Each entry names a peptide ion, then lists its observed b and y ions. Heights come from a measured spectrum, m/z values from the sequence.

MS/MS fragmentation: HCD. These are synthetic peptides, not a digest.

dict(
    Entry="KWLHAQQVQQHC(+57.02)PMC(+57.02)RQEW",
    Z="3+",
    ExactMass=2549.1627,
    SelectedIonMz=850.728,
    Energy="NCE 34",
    peak_mz=np.array([205.097, 315.182, 382.714, 428.266, 560.307, 565.325, 624.336, 636.362, 652.260, 692.865, 772.881, 778.330, 892.479, 909.371, 957.911, 991.547, 993.430, 1006.423, 1061.959, 1118.501, 1119.606, 1166.454, 1247.664, 1303.513]),
    RelativeIntensity=np.array([10.52, 6.10, 4.66, 12.11, 5.84, 13.48, 7.12, 9.05, 6.85, 5.25, 5.92, 5.99, 7.11, 9.42, 5.97, 7.35, 20.07, 100.00, 21.58, 10.08, 7.52, 44.51, 5.96, 14.18]),
    ion=["y1", "b2", "b6^2", "b3", "b9^2", "b4", "b10^2", "b5", "y9^2", "b11^2", "b12^2", "y5", "b7", "y6", "y14^2", "b8", "y15^2", "y7", "y16^2", "y17^2", "b9", "y8", "b10", "y9"]
)

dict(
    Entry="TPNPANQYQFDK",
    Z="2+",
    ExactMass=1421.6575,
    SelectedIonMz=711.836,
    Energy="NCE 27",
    peak_mz=np.array([147.113, 199.108, 262.140, 313.151, 409.208, 410.203, 471.719, 481.241, 507.238, 537.267, 555.764, 595.283, 612.786, 661.312, 700.330, 723.342, 828.389, 886.405, 942.432, 1013.469, 1014.464, 1110.521, 1161.532, 1224.564, 1276.559, 1321.617]),
    RelativeIntensity=np.array([12.98, 57.67, 18.97, 16.60, 24.05, 5.19, 0.44, 8.38, 1.19, 11.82, 53.08, 5.51, 44.02, 51.37, 18.84, 6.59, 9.88, 3.58, 23.28, 12.29, 10.44, 100.00, 2.00, 23.62, 4.36, 0.76]),
    ion=["y1", "b2", "y2", "b3", "y3", "b4", "y7^2", "b5", "y8^2", "y4", "y9^2", "b6", "y10^2", "y11^2", "y5", "b7", "y6", "b8", "y7", "y8", "b9", "y9", "b10", "y10", "b11", "y11"]
)

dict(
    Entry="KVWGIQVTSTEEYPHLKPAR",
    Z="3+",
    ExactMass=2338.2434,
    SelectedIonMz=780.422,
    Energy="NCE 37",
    peak_mz=np.array([175.119, 228.171, 343.209, 361.227, 409.753, 471.304, 584.388, 721.447, 814.426, 818.500, 878.439, 878.455, 963.508, 981.563, 1110.605, 1239.648, 1340.696, 1427.728, 1528.775, 1627.844]),
    RelativeIntensity=np.array([26.32, 8.61, 50.25, 22.34, 26.45, 40.22, 30.18, 17.46, 14.22, 100.00, 11.64, 11.64, 15.38, 27.00, 14.50, 10.65, 13.39, 18.39, 27.11, 11.44]),
    ion=["y1", "b2", "y3", "y6^2", "y7^2", "y4", "y5", "y6", "y14^2", "y7", "b15^2", "y15^2", "y17^2", "y8", "y9", "y10", "y11", "y12", "y13", "y14"]
)

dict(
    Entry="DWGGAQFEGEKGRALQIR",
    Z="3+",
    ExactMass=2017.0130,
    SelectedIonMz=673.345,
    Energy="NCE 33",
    peak_mz=np.array([175.119, 288.203, 302.114, 359.135, 407.256, 416.156, 416.262, 471.304, 487.194, 564.336, 600.383, 615.252, 628.857, 702.391, 766.421, 801.939, 830.450, 858.961, 941.600]),
    RelativeIntensity=np.array([6.54, 0.39, 11.08, 2.62, 0.89, 3.40, 0.57, 4.29, 2.29, 11.38, 0.89, 0.61, 9.05, 20.68, 17.47, 10.44, 22.41, 100.00, 0.64]),
    ion=["y1", "y2", "b2", "b3", "y7^2", "b4", "y3", "y8^2", "b5", "y10^2", "y5", "b6", "y11^2", "y12^2", "y13^2", "y14^2", "y15^2", "y16^2", "y8"]
)

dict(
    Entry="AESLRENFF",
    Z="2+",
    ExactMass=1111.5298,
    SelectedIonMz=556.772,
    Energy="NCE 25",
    peak_mz=np.array([166.086, 201.087, 288.119, 313.155, 400.698, 401.203, 456.732, 474.233, 521.254, 686.347, 712.341, 800.390, 825.425, 912.457, 947.458, 1041.500]),
    RelativeIntensity=np.array([47.75, 45.90, 7.28, 20.21, 7.86, 3.56, 3.28, 15.93, 1.61, 6.25, 13.15, 52.20, 8.76, 100.00, 58.01, 3.04]),
    ion=["y1", "b2", "b3", "y2", "b7^2", "b4", "y7^2", "b8^2", "y8^2", "b6", "y5", "b7", "y6", "y7", "b8", "y8"]
)

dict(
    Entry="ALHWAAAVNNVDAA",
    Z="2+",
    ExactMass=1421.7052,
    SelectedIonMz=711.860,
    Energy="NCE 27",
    peak_mz=np.array([161.092, 322.187, 467.748, 524.770, 574.304, 579.304, 650.341, 667.336, 721.378, 820.446, 934.489, 1048.532, 1147.601, 1262.628]),
    RelativeIntensity=np.array([35.13, 28.81, 39.38, 82.62, 60.69, 38.57, 37.30, 28.15, 91.75, 100.00, 51.66, 58.20, 35.45, 27.81]),
    ion=["y2", "b3", "b9^2", "b10^2", "b11^2", "b5", "b6", "b13^2", "b7", "b8", "b9", "b10", "b11", "b12"]
)

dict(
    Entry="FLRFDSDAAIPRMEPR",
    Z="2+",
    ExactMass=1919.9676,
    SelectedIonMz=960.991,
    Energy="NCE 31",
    peak_mz=np.array([175.119, 272.172, 417.261, 520.787, 532.255, 679.356, 695.367, 785.409, 825.409, 873.935, 881.415]),
    RelativeIntensity=np.array([25.71, 100.00, 22.06, 18.29, 11.66, 61.38, 20.67, 11.40, 25.10, 15.47, 78.42]),
    ion=["y1", "y2", "b3", "y9^2", "y4", "b5", "b12^2", "y6", "b14^2", "b15^2", "b7"]
)

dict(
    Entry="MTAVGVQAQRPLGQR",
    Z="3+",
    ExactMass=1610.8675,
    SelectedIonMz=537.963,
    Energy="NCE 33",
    peak_mz=np.array([175.119, 233.095, 304.133, 360.199, 363.722, 427.751, 463.270, 521.777, 527.299, 570.336, 576.833, 605.344, 654.878, 687.349, 690.397, 740.921, 758.387]),
    RelativeIntensity=np.array([9.77, 12.02, 7.77, 1.39, 0.81, 0.88, 2.91, 0.75, 9.76, 9.20, 11.73, 100.00, 48.78, 0.77, 95.80, 51.12, 1.84]),
    ion=["y1", "b2", "b3", "y3", "y6^2", "y7^2", "y8^2", "b10^2", "y9^2", "y5", "y10^2", "y11^2", "y12^2", "b7", "y13^2", "y14^2", "b8"]
)

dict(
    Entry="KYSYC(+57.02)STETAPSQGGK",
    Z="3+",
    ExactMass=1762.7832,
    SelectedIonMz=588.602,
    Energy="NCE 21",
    peak_mz=np.array([261.156, 287.153, 292.166, 322.672, 351.649, 373.196, 379.198, 389.214, 395.165, 437.717, 445.689, 476.246, 488.241, 510.211, 542.261, 560.734, 573.299, 596.253, 611.772, 644.336, 702.292, 745.384, 789.324, 809.346, 874.427, 890.371, 975.474, 1019.414, 1062.506, 1120.462, 1191.499]),
    RelativeIntensity=np.array([1.73, 22.99, 1.07, 5.40, 1.67, 4.26, 1.13, 0.45, 0.27, 1.30, 1.04, 1.86, 1.17, 4.56, 3.69, 13.51, 100.00, 6.77, 0.74, 13.94, 4.60, 21.96, 3.74, 1.14, 7.23, 5.83, 1.04, 9.05, 0.48, 4.99, 5.89]),
    ion=["y3", "y6^2", "b2", "y7^2", "b5^2", "y8^2", "b3", "y4", "b6^2", "y9^2", "b7^2", "y5", "y10^2", "b8^2", "b4", "b9^2", "y6", "b10^2", "y12^2", "y7", "b5", "y8", "b6", "b15^2", "y9", "b7", "y10", "b8", "y11", "b9", "b10"]
)

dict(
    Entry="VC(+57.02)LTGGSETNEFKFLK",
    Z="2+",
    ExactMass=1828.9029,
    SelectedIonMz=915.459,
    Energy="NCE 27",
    peak_mz=np.array([147.113, 260.106, 260.197, 373.190, 407.265, 474.238, 531.260, 535.360, 678.843, 682.429, 729.367, 785.909, 811.471, 842.406, 865.925, 925.514, 1026.562, 1148.489, 1155.604, 1242.636, 1299.658, 1356.679, 1457.727, 1570.811]),
    RelativeIntensity=np.array([22.29, 100.00, 13.60, 35.16, 22.24, 17.36, 4.58, 12.60, 10.76, 10.63, 17.46, 38.55, 4.35, 5.19, 43.95, 7.60, 20.84, 6.88, 10.34, 16.02, 26.34, 69.73, 75.29, 35.55]),
    ion=["y1", "b2", "y2", "b3", "y3", "b4", "b5", "y4", "y12^2", "y5", "y13^2", "y14^2", "y6", "b15^2", "y15^2", "y7", "y8", "b11", "y9", "y10", "y11", "y12", "y13", "y14"]
)

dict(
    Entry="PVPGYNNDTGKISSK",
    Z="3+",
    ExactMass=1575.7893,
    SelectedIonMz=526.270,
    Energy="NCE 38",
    peak_mz=np.array([147.113, 161.092, 197.128, 234.145, 281.682, 294.181, 310.192, 321.177, 351.203, 360.716, 434.261, 475.251, 514.266, 532.273, 562.356, 613.804, 619.377, 628.309, 642.315, 690.841, 720.425, 740.376, 835.452, 857.379, 949.495, 1063.538, 1226.601, 1283.623]),
    RelativeIntensity=np.array([44.07, 0.98, 83.15, 48.05, 1.64, 1.36, 4.58, 100.00, 4.31, 16.14, 50.10, 5.84, 2.04, 16.33, 10.91, 9.48, 35.01, 2.67, 21.33, 53.71, 41.14, 1.59, 22.19, 1.04, 18.95, 21.81, 5.17, 13.32]),
    ion=["y1", "y3^2", "b2", "y2", "y5^2", "b3", "y6^2", "y3", "b4", "y7^2", "y4", "y9^2", "b5", "y10^2", "y5", "y11^2", "y6", "b6", "y12^2", "y13^2", "y7", "y14^2", "y8", "b8", "y9", "y10", "y11", "y12"]
)

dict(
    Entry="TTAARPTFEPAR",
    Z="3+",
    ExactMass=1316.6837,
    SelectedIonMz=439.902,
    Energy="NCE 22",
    peak_mz=np.array([172.108, 203.103, 236.629, 246.156, 251.143, 274.140, 299.669, 310.164, 343.209, 345.177, 350.193, 409.214, 423.727, 472.251, 487.264, 488.248, 501.278, 522.783, 558.301, 598.331, 608.825, 619.320, 699.378, 720.367, 817.420, 846.447, 975.489]),
    RelativeIntensity=np.array([0.79, 14.65, 0.05, 0.09, 0.18, 0.29, 0.10, 0.13, 4.70, 0.11, 0.19, 0.36, 0.25, 0.87, 1.17, 0.59, 0.22, 13.39, 100.00, 0.08, 17.24, 0.44, 0.18, 0.08, 0.55, 0.14, 0.09]),
    ion=["y3^2", "b2", "y4^2", "y2", "b5^2", "b3", "b6^2", "y5^2", "y3", "b4", "b7^2", "y7^2", "b8^2", "y4", "y8^2", "b9^2", "b5", "y9^2", "y10^2", "b6", "y11^2", "y5", "b7", "y6", "y7", "b8", "b9"]
)

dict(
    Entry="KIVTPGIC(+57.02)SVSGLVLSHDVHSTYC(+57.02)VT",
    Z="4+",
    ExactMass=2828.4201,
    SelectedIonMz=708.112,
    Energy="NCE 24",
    peak_mz=np.array([110.071, 120.066, 219.134, 341.255, 355.234, 435.249, 442.302, 528.299, 571.816, 596.377, 656.868, 709.461, 763.407, 796.716, 817.762, 844.409, 863.421, 871.105, 887.925, 904.128, 932.503, 956.523, 980.975, 1050.567, 1060.991, 1117.533]),
    RelativeIntensity=np.array([6.19, 51.66, 8.61, 8.11, 6.16, 5.38, 15.99, 3.71, 5.35, 30.20, 5.02, 28.05, 6.58, 5.78, 17.42, 13.27, 3.36, 100.00, 33.64, 23.56, 8.40, 9.60, 10.53, 4.55, 9.25, 4.11]),
    ion=["immonium H", "y1", "y2", "b3", "b7^2", "b8^2", "b4", "b10^2", "b11^2", "b6", "b13^2", "b7", "b22^3", "y22^3", "b23^3", "y15^2", "y24^3", "b24^3", "y16^2", "b25^3", "b18^2", "b9", "y18^2", "b20^2", "y19^2", "y20^2"]
)